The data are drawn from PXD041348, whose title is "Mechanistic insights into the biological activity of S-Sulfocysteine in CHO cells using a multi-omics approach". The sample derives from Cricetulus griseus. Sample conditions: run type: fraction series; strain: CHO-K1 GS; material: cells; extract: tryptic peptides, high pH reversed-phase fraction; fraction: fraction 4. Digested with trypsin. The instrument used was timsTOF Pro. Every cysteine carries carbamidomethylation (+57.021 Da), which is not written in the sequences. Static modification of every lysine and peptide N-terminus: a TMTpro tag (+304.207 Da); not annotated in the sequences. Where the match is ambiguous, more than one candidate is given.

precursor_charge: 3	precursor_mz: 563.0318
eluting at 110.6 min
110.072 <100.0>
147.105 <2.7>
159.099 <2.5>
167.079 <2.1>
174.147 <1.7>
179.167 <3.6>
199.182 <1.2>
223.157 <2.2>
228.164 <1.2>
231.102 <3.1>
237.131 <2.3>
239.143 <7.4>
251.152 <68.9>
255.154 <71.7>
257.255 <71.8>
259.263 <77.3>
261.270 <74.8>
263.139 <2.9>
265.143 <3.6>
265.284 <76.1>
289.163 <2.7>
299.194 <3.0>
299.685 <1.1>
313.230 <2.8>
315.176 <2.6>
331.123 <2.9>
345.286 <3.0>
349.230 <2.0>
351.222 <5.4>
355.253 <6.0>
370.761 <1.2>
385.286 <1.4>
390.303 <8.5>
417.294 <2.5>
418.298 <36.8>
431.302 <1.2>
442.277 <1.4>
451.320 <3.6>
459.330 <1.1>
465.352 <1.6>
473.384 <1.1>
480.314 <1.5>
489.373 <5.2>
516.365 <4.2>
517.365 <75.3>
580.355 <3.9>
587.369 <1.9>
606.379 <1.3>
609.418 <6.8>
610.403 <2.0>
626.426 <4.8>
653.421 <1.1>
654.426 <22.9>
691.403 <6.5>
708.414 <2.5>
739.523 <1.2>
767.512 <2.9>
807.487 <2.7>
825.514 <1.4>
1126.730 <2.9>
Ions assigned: immonium H (110.072); a1 (390.303); b1 (418.298); y1 (451.320); a2 (489.373); b2 (517.365); y2 (580.355); a3 (626.426); b3 (654.426); y3-NH3 (691.403); y3 (708.414); b4 (767.512); y4 (807.487)
Rank 1: IVHLLVQEK, 0.99
Modifications: only the fixed ones; Elemental formula: C66[13C]14H137N15[15N]4O19; Calculated monoisotopic mass: 1686.0689 Da; Error: +2.8 ppm; Explained intensity: 34%; Backbone bonds with an ion: 8 of 8; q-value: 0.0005